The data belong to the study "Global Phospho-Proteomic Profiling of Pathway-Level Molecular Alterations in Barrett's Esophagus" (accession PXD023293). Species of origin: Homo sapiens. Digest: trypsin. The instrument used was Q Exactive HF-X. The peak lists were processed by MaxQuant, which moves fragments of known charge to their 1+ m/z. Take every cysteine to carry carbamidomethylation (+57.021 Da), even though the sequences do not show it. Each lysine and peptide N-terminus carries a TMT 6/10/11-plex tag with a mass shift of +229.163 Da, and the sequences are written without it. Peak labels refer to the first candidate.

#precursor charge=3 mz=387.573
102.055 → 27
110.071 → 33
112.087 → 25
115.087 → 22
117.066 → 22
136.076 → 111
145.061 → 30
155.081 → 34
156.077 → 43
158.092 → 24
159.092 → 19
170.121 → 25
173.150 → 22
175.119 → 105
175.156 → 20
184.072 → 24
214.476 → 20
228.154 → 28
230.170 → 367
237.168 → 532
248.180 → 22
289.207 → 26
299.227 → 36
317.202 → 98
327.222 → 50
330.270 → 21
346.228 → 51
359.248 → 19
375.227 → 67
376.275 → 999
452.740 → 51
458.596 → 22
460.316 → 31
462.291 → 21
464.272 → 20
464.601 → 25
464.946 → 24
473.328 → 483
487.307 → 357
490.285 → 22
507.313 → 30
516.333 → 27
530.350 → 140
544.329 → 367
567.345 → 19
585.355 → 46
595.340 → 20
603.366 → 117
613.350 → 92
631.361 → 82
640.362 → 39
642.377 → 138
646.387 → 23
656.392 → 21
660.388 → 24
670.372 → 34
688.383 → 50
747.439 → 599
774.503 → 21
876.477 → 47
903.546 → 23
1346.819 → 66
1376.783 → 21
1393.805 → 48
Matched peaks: 376.275 (y1 +K), 473.328 (y2 +P), 237.168 (y2++), 530.350 (y3 +G), 317.202 (b1 +S), 487.307 (b3 +GL), 544.329 (b4 +G), 631.361 (b5 +S), 688.383 (b6 +G), 359.248 (y1-NH3), 656.392 (y5-H2O), 613.350 (b5-H2O), 670.372 (b6-H2O), 289.207 (a1), 346.228 (a2), 516.333 (a4), 603.366 (a5), 660.388 (a6), 117.066 (int. GS-CO), 145.061 (int. GS), 155.081 (int. GP), 230.170 (cleaved tag)
Best hit: SGLGSGPK
Estimated confidence: secure, 99%
Could also be: nothing close
Modified residues: only the fixed ones; Monoisotopic mass: 1159.6967 Da; Bond coverage: 6 of 7; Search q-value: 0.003; Protein's organism: Homo sapiens; Precursor neutral mass: 1159.697 Da; Residues the ladder does not order: G2-L3